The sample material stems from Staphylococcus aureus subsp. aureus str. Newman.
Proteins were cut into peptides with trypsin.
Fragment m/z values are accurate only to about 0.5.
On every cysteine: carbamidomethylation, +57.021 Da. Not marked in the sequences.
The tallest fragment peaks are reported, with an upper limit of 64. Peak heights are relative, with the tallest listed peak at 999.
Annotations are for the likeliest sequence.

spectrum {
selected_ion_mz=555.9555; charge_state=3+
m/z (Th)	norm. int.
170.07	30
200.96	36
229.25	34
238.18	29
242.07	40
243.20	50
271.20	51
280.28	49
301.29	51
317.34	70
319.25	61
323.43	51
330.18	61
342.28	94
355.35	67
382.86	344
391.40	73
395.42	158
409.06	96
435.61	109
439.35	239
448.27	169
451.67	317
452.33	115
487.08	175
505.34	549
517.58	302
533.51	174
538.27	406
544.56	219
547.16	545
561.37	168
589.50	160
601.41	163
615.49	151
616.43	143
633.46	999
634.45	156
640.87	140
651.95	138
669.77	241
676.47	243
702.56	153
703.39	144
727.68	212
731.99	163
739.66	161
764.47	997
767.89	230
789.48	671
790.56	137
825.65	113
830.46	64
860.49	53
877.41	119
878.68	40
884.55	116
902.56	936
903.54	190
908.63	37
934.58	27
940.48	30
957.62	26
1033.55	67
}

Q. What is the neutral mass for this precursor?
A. It is 1664.845 Da, since (m/z − 1.00728) × 3 gives that value.

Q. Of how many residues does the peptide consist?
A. Residue count: 16.

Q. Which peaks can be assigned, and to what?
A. y3-H2O 301.29 | y6++ 317.34 | y3 319.25 | y7++ 382.86 | b4 391.40 | b8++ 395.42 | y8++ 439.35 | y4 448.27 | b9++ 451.67 | y5 505.34 | b10++ 517.58 | y10-H2O++ 544.56 | b6 561.37 | y6 633.46 | y6 13C 634.45 | b7 676.47 | y14-H2O++ 739.66 | y7 764.47 | b8 789.48 | b8 13C 790.56 | y8-NH3 860.49 | y8 877.41 | b9-H2O 884.55 | b9 902.56 | b9 13C 903.54 | b10 1033.55

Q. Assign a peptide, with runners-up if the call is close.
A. {"LGGYAVDLLMQGETAK": 0.99}